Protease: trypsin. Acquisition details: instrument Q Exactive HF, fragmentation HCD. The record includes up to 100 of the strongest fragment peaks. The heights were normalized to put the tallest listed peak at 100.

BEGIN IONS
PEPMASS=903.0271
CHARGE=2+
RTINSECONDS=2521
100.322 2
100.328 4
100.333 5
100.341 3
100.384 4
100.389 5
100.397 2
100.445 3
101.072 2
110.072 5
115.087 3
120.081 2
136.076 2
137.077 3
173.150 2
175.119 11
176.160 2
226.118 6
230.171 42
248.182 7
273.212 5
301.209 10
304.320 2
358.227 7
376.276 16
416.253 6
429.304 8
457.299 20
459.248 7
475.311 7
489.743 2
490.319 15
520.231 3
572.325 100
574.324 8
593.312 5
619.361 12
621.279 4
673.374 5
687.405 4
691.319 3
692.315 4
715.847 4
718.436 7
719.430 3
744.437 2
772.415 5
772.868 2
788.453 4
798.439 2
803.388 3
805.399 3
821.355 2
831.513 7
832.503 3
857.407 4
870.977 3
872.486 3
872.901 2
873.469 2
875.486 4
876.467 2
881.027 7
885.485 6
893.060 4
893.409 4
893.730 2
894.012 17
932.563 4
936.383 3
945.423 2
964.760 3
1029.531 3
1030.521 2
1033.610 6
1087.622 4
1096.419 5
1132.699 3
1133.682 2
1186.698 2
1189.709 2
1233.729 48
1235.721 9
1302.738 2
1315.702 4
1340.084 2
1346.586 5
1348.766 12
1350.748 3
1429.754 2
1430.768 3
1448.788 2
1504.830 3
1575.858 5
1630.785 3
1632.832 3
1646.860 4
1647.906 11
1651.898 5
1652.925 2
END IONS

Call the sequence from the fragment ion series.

Precursor at m/z 903.0271 and 2+, hence neutral mass 1804.040 Da.

From the C-terminus, the y series, with water plus one proton (19.018) as its origin:
y1 376.276: +357.258 = K(+229.16)
y2 490.319: +114.043 = N
y3 619.361: +129.042 = E
y4 718.436: +99.075 = V
y5 831.513: +113.077 = L/I
y6 932.563: +101.050 = T
y7 1033.610: +101.047 = T
y9 1233.729: +200.119 = a gap that could be L/I + S, or T + V
y10 1348.766: +115.037 = perhaps D
Last y ion to MH+: 456.28 = a gap that could be L/I + N, or Q + V, after taking off the terminal +229.16

With a proton (1.007) as the starting point, the b ladder from the N-terminus reads:
b1 301.209: +300.202 = A with the terminal +229.16
b2 358.227: +57.018 = G
b3 457.299: +99.072 = V
b4 572.325: +115.026 = perhaps D
b5 673.374: +101.049 = T
b(n) 1087.622: +414.248 = an unassigned stretch
b(n) 1186.698: +99.076 = V
How far from the last b ion to MH+ minus water? 600.34 = an unassigned stretch

Given the precursor mass, the b ion at 673.374 and the y ion at 1033.610 break bonds that are 99.07 apart: V

Result: [TMT6plex]-AGV<gap 115.026>TVTTLVENK[TMT6plex], incomplete where a mass is shown. L is written for L/I.

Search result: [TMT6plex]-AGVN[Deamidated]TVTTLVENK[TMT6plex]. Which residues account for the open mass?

Gap 115.026 -> N[Deamidated] (115.027)
Its calculated mass is 1804.035 Da, and the precursor gives 1804.040.

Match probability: 99%
Fragment ions:
m/z 376.276: y1+
m/z 490.319: y2+
m/z 619.361: y3+
m/z 718.436: y4+
m/z 831.513: y5+
m/z 932.563: y6+
m/z 1033.610: y7+
m/z 1233.729: y9+
m/z 1348.766: y10+
m/z 1504.830: y12+
m/z 301.209: b1+
m/z 358.227: b2+
m/z 457.299: b3+
m/z 572.325: b4+
m/z 673.374: b5+
m/z 1087.622: b9+
m/z 1186.698: b10+
m/z 273.212: a1+
m/z 429.304: a3+
m/z 894.012: p-H2O++
m/z 230.171: intact tag